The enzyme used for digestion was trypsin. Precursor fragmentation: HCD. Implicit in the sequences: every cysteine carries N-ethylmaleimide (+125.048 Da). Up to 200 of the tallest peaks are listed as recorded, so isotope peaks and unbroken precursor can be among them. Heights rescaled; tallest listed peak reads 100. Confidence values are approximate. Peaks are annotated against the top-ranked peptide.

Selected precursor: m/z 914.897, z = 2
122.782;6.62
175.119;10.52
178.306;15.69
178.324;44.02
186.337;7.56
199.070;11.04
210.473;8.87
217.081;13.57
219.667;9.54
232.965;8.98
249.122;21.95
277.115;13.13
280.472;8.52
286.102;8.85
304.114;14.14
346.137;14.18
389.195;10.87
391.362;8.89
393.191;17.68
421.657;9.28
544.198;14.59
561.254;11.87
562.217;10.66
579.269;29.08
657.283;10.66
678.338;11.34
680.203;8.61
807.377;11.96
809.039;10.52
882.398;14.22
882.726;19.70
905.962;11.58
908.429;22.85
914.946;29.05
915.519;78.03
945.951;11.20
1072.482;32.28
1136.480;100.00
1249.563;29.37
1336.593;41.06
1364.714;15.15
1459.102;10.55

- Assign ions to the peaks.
  175.119 y1 +R, 393.191 y3 +AM(ox), 579.269 y4 +W, 678.338 y5 +V, 807.377 y6 +E, 908.429 y7 +T, 1136.480 y8 +C, 1249.563 y9 +I, 1336.593 y10 +S, 277.115 b2 +EF, 561.254 y4-H2O, 1072.482 y8-CH4SO, 346.137 b3-H2O, 562.217 b5-H2O, 249.122 a2, 199.070 SE-H2O internal, 217.081 SE internal, 286.102 SES-H2O internal, 304.114 SES internal

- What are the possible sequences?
  EFSESICTEVWAM(ox)R
Conf.: 0.99
Lower-ranked matches: -

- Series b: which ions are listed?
  b2.

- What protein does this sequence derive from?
  Elongation factor 3 (Rt10032_c08g3424, A0A511KGA9, Rhodotorula toruloides), residues 979 to 992; number of other genes with the same peptide: 2.